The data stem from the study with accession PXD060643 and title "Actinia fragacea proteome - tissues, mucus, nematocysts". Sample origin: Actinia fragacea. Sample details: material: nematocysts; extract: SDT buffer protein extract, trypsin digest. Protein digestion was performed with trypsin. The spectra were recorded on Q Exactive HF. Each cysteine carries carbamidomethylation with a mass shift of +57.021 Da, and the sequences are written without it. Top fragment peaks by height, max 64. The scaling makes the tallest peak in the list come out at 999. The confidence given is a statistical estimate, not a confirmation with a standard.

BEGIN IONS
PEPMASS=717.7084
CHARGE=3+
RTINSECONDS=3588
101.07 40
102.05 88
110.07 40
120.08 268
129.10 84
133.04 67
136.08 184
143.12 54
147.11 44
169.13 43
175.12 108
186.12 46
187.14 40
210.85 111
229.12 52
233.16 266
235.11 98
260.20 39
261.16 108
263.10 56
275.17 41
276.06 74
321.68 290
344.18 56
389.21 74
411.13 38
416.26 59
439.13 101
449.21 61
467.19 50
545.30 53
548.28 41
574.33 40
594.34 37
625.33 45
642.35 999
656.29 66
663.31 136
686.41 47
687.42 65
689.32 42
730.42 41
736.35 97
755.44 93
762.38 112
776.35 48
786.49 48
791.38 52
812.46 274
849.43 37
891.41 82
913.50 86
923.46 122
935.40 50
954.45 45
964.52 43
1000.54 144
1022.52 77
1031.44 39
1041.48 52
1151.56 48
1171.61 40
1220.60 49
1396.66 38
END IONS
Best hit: LFPVHDVDVESTGLPEQIR (0.99)
Molecular formula: C96H151N25O31
Monoisotopic mass: 2150.1008 Da
Precursor neutral mass: 2150.103 Da
Annotation:
| m/z | ion |
|---|---|
| 175.12 | y1 |
| 416.26 | y3 |
| 545.30 | y4 |
| 642.35 | y5 |
| 321.68 | y5 2+ |
| 755.44 | y6 |
| 812.46 | y7 |
| 913.50 | y8 |
| 1000.54 | y9 |
| 261.16 | b2 |
| 594.34 | b5 |
| 923.46 | b8 |
| 1022.52 | b9 |
| 1151.56 | b10 |
| 1396.66 | b13 |
| 625.33 | y5-NH3 |
| 1220.60 | b11-H2O |
| 233.16 | a2 |
| 229.12 | internal VE |
| 449.21 | internal PVHD |
| 467.19 | internal HDVD |
| 548.28 | internal PVHDV |
| 663.31 | internal PVHDVD |
| 101.07 | immonium Q |
| 102.05 | immonium E |
| 110.07 | immonium H |
| 120.08 | immonium F |